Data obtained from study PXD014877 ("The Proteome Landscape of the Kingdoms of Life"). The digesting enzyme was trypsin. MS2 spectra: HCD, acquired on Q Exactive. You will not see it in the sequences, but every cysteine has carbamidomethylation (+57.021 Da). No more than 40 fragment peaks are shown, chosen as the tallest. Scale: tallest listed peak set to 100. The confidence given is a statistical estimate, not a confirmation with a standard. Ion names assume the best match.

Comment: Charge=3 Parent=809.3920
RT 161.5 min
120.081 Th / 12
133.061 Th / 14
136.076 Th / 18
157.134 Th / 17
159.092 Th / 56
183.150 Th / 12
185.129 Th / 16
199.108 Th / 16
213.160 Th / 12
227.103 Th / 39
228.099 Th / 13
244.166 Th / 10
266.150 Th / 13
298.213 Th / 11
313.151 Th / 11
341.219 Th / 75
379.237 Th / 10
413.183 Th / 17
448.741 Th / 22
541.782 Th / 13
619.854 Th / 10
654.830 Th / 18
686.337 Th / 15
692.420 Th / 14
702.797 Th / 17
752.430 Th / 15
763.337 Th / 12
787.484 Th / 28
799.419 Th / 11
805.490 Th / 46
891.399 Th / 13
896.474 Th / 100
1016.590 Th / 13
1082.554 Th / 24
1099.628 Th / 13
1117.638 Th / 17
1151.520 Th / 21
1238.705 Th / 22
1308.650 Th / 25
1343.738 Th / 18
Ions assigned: 763.337 -> y(7), 891.399 -> y(8), 1151.520 -> y(10), 228.099 -> b(3)-H2O, 136.076 -> immonium Y
Putative peptide: SSAYPTLQLVTNPYQADMDGVR
Probability: 60%